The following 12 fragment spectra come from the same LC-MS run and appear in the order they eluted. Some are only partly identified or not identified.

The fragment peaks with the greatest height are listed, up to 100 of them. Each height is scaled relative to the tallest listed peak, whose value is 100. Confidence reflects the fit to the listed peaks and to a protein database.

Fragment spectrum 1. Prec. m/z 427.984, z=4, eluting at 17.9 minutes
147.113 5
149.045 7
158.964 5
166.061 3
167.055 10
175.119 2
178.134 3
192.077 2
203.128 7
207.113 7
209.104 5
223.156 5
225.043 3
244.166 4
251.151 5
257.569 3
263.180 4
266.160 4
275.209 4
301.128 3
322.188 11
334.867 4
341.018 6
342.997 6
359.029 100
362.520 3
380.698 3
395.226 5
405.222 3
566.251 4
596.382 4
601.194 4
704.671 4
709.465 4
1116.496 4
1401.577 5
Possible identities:
1. AYHKQQDEIAHIKK (90%)
Mods: none
Taxon: Madurella mycetomatis
Stretches of unproven order: A1-E8, H11-I12
Fragment annotation: 207.113 = a2, 147.113 = y1, 709.465 = y6, 263.180 = y4++, 596.382 = y5, 275.209 = y2

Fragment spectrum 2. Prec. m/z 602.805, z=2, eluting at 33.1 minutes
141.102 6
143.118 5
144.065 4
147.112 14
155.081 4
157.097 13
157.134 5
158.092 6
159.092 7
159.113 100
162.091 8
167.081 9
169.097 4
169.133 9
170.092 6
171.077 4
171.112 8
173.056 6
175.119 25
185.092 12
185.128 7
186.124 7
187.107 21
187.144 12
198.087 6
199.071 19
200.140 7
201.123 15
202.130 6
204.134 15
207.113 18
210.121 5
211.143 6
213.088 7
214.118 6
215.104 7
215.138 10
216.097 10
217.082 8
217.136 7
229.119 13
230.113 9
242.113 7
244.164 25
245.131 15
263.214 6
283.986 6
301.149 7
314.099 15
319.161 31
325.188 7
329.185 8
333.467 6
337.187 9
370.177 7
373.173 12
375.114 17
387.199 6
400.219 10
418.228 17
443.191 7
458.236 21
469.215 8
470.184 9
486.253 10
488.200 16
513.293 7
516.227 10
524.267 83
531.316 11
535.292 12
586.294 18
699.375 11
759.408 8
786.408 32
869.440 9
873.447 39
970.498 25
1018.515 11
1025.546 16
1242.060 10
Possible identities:
1. SFPSSLQAPDR (90%)
Mods: none
Taxon: Madurella mycetomatis
Stretches of unproven order: S1-F2, P9-D10
Fragment annotation: 873.447 = y8, 786.408 = y7, 175.119 = y1, 970.498 = y9, 458.236 = y4, 586.294 = y5, 207.113 = a2, 699.375 = y6, 370.177 = y3-NH3, 158.092 = y1-NH3, 387.199 = y3

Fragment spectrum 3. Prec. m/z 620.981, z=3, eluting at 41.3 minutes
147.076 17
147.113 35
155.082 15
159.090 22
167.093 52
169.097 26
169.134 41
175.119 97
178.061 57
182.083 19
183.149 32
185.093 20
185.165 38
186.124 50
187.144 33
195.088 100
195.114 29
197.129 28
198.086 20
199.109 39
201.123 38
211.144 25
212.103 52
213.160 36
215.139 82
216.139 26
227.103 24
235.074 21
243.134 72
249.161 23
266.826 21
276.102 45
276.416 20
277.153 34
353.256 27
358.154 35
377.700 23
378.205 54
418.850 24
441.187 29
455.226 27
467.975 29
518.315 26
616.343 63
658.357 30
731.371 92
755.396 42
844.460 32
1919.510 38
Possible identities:
1. GHYTIGKEMIDNVIDR (90%)
Mods: none
Taxon: Madurella mycetomatis
Stretches of unproven order: G1-H2, T4-M9, N12-D15
Fragment annotation: 195.088 = b2, 175.119 = y1, 731.371 = y6, 616.343 = y5, 378.205 = int(YTI), 167.093 = a2, 358.154 = b3, 844.460 = y7, 441.187 = b4-H2O

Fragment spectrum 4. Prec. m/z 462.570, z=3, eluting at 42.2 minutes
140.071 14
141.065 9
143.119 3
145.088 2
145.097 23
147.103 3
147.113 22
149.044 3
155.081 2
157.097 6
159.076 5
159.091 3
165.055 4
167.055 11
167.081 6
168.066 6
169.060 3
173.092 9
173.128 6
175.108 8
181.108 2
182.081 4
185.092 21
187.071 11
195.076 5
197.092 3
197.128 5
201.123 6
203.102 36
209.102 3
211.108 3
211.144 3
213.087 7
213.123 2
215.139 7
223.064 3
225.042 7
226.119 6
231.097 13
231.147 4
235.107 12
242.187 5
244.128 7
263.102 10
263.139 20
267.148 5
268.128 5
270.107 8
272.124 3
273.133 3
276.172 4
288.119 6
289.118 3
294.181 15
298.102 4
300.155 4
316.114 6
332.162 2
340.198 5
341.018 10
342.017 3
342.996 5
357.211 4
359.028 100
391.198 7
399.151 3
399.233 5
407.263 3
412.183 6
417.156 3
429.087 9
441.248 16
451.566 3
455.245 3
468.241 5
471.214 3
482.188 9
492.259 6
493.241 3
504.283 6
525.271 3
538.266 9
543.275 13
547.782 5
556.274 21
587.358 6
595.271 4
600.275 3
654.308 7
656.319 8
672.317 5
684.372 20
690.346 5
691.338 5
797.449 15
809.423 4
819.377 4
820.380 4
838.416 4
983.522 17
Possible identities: no confident match

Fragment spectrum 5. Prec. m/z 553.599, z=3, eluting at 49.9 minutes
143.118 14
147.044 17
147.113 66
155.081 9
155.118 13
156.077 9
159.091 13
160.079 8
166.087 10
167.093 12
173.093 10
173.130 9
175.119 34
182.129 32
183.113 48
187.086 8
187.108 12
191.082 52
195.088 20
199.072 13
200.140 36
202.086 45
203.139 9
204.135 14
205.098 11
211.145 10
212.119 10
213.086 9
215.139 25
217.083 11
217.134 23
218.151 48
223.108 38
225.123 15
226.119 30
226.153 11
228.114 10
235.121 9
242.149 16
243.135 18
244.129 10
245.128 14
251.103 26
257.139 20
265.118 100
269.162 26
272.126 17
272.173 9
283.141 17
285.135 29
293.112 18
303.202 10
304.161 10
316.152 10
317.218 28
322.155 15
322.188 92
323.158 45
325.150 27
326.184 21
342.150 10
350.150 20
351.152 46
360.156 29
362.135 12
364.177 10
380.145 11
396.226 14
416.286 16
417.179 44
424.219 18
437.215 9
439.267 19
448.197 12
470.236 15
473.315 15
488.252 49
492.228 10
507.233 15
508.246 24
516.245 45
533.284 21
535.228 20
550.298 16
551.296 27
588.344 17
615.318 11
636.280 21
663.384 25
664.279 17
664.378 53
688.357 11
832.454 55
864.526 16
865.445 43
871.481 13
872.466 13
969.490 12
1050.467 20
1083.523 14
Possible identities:
1. YESYFHPFDGVVAK (98%)
Mods: none
Taxon: Madurella mycetomatis
Stretches of unproven order: Y1-E2, Y4-H6, P7-F8
Fragment annotation: 265.118 = a2, 147.113 = y1, 832.454 = y8, 218.151 = y2, 200.140 = y2-H2O, 317.218 = y3, 293.112 = b2, 588.344 = y6, 416.286 = y4, 473.315 = y5, 362.135 = b3-H2O, 380.145 = b3

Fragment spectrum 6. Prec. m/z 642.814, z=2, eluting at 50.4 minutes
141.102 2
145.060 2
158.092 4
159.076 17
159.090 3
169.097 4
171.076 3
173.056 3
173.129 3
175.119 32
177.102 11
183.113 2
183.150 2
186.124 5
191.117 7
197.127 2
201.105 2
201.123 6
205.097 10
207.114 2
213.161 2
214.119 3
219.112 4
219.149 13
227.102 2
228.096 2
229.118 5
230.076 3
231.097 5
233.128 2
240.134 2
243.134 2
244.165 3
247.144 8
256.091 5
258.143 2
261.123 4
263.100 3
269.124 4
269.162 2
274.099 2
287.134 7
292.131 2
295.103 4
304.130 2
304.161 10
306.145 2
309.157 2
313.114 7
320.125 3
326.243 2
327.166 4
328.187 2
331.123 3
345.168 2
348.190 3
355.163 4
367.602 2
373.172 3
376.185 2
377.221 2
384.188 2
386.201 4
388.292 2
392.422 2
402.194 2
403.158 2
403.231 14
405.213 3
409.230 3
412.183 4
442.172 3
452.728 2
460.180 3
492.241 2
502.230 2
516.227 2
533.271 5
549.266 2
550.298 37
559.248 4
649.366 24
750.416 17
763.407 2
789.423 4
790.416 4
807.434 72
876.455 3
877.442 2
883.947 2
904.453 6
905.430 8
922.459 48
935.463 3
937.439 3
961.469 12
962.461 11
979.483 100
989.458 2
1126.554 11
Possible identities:
1. GTVFGAYDVAER (55%)
Fragment annotation: 175.119 = y1, 159.076 = b2, 1126.554 = y10, 304.161 = y2, 287.134 = y2-NH3, 533.271 = b6, 158.092 = y1-NH3, 405.213 = b4, 240.134 = b3-H2O, 258.143 = b3, 377.221 = a4

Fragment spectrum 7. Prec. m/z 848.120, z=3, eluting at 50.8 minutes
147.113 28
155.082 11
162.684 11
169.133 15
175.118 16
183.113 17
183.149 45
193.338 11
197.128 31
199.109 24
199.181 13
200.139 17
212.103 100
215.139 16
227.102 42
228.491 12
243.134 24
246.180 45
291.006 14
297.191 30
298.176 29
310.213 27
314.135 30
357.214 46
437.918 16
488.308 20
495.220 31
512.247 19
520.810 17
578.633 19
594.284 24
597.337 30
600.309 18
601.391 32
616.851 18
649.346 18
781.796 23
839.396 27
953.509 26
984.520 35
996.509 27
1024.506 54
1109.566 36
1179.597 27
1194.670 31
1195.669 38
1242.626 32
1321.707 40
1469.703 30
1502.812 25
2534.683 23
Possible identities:
1. GGPLSVQERPTPEPGPNEVLIEVK (90%)
Mods: none
Taxon: Madurella mycetomatis
Stretches of unproven order: G1-P3, L4-E13, P14-V19, I21-E22
Fragment annotation: 212.103 = b3, 357.214 = y3-H2O, 246.180 = y2, 1195.669 = y11 13C, 601.391 = y5, 495.220 = int(PGPNE), 1194.670 = y11, 298.176 = int(PLS), 147.113 = y1, 594.284 = int(PGPNEV), 488.308 = y4

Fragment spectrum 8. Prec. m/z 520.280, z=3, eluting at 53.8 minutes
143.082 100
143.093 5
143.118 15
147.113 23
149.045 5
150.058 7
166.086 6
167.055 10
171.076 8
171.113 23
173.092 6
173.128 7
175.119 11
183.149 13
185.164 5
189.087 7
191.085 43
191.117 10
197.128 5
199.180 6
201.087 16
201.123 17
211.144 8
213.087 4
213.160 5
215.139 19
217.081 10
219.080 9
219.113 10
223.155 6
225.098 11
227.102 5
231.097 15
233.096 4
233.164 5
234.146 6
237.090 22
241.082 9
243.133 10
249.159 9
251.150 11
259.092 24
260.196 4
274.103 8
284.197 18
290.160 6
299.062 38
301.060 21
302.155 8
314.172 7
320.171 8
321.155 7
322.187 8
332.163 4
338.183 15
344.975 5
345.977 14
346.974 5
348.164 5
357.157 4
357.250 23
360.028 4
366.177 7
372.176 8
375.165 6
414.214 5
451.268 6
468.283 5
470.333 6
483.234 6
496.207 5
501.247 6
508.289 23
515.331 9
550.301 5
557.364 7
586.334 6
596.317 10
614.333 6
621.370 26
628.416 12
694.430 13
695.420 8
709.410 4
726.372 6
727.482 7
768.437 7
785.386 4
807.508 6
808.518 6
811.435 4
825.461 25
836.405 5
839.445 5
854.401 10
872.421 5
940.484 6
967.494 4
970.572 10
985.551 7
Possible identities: unassigned

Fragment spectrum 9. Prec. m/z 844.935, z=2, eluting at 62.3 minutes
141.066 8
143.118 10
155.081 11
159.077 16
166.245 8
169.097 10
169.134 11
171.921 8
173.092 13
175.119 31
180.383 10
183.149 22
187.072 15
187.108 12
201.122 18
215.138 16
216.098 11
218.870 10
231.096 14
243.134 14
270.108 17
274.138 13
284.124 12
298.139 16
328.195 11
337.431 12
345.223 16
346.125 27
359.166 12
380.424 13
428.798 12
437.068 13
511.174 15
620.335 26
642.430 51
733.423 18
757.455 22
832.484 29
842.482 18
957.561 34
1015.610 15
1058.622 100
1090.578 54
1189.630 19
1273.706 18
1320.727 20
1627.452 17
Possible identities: no peptide assigned

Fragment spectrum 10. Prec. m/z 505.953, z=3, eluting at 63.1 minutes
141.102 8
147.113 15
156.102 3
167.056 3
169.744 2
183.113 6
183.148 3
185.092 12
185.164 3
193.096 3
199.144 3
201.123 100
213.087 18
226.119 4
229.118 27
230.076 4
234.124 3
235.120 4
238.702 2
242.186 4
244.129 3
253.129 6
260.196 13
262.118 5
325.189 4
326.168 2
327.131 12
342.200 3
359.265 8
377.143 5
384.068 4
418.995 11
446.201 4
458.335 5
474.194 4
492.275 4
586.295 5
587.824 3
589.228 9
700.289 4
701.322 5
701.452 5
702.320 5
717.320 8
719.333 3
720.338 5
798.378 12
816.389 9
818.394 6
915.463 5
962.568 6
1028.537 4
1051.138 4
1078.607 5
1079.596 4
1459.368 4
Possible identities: unidentified

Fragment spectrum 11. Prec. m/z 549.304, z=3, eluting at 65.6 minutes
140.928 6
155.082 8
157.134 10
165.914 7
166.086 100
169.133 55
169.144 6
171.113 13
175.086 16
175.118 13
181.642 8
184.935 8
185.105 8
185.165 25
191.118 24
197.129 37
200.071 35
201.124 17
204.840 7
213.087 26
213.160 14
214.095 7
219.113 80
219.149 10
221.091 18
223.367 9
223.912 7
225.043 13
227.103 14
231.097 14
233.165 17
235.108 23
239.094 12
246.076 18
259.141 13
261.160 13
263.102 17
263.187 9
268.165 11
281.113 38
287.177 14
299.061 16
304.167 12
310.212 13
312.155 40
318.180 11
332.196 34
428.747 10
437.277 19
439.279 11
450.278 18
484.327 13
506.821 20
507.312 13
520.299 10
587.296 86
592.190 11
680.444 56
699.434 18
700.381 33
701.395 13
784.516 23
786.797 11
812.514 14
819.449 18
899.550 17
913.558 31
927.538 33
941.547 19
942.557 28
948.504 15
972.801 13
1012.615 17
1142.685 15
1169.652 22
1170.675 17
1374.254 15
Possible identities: no peptide assigned

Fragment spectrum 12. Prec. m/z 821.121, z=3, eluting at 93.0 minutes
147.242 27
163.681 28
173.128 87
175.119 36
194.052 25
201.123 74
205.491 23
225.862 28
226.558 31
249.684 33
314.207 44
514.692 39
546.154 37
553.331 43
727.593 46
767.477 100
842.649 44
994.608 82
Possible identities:
1. SLLLAAAAFIDEHDNLPSPVVLR (60%)
Fragment annotation: 767.477 = y7, 173.128 = a2, 994.608 = y9, 201.123 = b2, 314.207 = b3, 175.119 = y1

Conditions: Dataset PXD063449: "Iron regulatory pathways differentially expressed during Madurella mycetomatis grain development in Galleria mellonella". Sample: Madurella mycetomatis. The sample: strain: MM55; material: mycelia; treatment: iron limitation; time: 7 days; medium: iron-deplete yeast nitrogen base with glucose and glutamine, pH 6.5; extract: SDS lysate, FASP tryptic digest. The enzyme used for digestion was trypsin. The peptide ions were fragmented by HCD; the mass spectrometer was Q Exactive.